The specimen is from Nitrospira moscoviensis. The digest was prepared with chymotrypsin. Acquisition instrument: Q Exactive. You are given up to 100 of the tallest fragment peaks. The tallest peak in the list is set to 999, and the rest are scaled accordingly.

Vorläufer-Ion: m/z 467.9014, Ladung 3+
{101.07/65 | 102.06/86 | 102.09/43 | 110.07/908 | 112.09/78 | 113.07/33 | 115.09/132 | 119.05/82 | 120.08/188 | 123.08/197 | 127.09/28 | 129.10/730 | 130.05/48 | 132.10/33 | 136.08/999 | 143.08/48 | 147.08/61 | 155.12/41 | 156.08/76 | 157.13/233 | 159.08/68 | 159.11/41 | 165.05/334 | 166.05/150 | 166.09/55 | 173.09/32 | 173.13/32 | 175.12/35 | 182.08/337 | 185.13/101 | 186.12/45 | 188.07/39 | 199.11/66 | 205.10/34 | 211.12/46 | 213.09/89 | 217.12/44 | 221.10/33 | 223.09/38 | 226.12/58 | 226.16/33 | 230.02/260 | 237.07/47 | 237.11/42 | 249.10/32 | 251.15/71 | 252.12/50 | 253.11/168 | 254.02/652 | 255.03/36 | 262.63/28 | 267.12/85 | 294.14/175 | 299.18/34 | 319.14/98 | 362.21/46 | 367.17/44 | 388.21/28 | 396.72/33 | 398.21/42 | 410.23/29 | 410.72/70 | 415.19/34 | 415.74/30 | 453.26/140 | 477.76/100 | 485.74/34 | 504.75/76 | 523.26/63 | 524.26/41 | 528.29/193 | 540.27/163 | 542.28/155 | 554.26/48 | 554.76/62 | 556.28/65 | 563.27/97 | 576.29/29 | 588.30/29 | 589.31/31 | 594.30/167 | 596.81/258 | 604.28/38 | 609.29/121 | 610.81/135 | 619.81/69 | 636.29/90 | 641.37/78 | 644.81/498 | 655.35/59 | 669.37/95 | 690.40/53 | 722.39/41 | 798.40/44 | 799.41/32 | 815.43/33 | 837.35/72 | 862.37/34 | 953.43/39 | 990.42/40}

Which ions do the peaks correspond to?
* 102.06 = E immonium
* 110.07 = H immonium
* 112.09 = R-NH3 immonium
* 136.08 = Y immonium
* 157.13 = a2
* 182.08 = y1
* 185.13 = b2
* 299.18 = internal-AAR
* 319.14 = y2
* 367.17 = y5^2+
* 415.19 = internal-EER
* 477.76 = b9^2+
* 542.28 = b10^2+
* 604.28 = y4
* 609.29 = y10^2+
* 610.81 = b11^2+
* 636.29 = y11-NH3^2+
* 641.37 = a7
* 644.81 = y11^2+
* 669.37 = b7
* 798.40 = b8
* 862.37 = y6
* 990.42 = y8

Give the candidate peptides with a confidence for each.
LAARGAEEREHY
Estimated confidence: high, 99%
Alternative assignments: none